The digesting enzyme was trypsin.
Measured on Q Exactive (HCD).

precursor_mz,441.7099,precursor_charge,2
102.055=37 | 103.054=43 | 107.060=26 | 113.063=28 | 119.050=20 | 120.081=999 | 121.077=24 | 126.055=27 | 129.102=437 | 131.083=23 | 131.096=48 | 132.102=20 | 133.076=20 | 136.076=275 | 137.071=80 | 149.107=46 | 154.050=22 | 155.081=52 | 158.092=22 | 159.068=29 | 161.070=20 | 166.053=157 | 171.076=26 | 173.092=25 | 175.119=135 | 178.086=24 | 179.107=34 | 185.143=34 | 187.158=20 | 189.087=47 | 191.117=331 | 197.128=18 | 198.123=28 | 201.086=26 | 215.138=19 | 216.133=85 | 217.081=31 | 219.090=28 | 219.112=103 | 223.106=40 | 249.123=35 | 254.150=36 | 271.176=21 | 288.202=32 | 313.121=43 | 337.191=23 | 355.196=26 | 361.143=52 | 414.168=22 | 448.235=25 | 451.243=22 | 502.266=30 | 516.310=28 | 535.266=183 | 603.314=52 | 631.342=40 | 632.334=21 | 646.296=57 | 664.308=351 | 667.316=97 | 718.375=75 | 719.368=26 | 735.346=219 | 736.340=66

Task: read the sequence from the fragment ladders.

The precursor m/z of 441.7099 at charge 2+ translates to a neutral mass of 881.405 Da.

Reading the y ions from the C-terminus, with water plus a proton (19.018) as the start:
y1 175.119: +156.101 = R
y2 288.202: +113.083 = L/I
y3 448.235: +160.033 = C(+57.02)
y4 535.266: +87.031 = S
y5 664.308: +129.042 = E
y6 735.346: +71.038 = A
Subtract the last y ion from the whole peptide (MH+): 147.07 = F

matched_peptide = FAESC[Carbamidomethyl]LR; calculated_mass = 881.407 Da. The steps do not tell L from I, so the letters chosen there are not shown by the ladders.

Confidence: confident, 99%
Identified fragments:
m/z 175.119: y1
m/z 288.202: y2
m/z 448.235: y3
m/z 535.266: y4
m/z 664.308: y5
m/z 735.346: y6
m/z 219.112: b2
m/z 158.092: y1-NH3
m/z 271.176: y2-NH3
m/z 646.296: y5-H2O
m/z 191.117: a2
m/z 173.092: int(AE-CO)
m/z 189.087: int(ES-CO)
m/z 201.086: int(AE)
m/z 217.081: int(ES)
m/z 102.055: imm(E)
m/z 120.081: imm(F)